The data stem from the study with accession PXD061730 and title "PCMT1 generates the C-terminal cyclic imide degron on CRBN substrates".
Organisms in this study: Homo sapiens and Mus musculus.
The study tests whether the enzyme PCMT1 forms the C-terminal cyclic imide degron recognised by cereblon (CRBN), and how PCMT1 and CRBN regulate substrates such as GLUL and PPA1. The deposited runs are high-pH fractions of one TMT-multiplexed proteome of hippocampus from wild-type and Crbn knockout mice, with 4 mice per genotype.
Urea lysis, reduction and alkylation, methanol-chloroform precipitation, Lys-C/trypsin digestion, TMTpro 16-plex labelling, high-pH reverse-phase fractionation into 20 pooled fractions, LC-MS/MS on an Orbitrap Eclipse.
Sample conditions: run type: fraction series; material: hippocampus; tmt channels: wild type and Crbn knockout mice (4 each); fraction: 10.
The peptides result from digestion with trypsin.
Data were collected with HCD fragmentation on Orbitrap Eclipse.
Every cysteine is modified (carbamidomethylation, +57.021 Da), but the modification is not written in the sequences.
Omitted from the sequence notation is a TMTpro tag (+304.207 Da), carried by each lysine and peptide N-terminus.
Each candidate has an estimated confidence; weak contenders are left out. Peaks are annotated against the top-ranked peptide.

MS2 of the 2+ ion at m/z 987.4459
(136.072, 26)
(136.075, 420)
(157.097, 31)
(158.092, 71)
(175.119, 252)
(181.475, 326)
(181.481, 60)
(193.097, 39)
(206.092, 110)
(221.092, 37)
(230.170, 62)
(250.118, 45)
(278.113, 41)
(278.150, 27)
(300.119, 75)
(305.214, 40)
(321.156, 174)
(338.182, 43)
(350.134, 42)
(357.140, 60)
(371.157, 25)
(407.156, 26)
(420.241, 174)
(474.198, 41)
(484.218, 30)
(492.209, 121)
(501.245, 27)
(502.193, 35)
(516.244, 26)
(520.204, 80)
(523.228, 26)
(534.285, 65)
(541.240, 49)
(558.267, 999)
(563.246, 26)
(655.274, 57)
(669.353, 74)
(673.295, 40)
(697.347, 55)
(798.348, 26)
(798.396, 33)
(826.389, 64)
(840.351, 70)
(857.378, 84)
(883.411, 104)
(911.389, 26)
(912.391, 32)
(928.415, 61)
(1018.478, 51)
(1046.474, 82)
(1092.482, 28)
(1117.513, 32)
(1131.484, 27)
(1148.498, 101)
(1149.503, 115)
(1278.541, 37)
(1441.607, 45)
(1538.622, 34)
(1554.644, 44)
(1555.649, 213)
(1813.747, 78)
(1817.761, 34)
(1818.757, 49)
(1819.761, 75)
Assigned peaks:
mz,ion
175.119,y1
338.182,y2
501.245,y3
558.267,y4
673.295,y5
857.378,y7
928.415,y8
1148.498,y10
1554.644,y13
420.241,b1
534.285,b2
697.347,b3
826.389,b4
883.411,b5
1046.474,b6
1117.513,b7
158.092,y1-17
321.156,y2-17
484.218,y3-17
541.240,y4-17
840.351,y7-17
911.389,y8-17
669.353,a3
798.396,a4
1018.478,a6
193.097,int. GY-28
221.092,int. GY
250.118,int. NY-28
278.113,int. NY
300.119,int. PSD
350.134,int. YEG
357.140,int. PSDG
371.157,int. APSD
407.156,int. NYE
520.204,int. PSDGY
136.075,imm(Y)
305.214,intact tag
1149.503,y10 13C
Shortlist: {"DNYEGYAPSDGYYR": "99%"}
PTMs: only the fixed ones; Theoretical neutral mass: 1972.8764 Da; Error: +0.4 ppm; Matched intensity: 70%; Bonds covered: 12 of 13; Protein: Synaptic vesicle glycoprotein 2B (Sv2b, Q8BG39); Observed mass: 1972.877 Da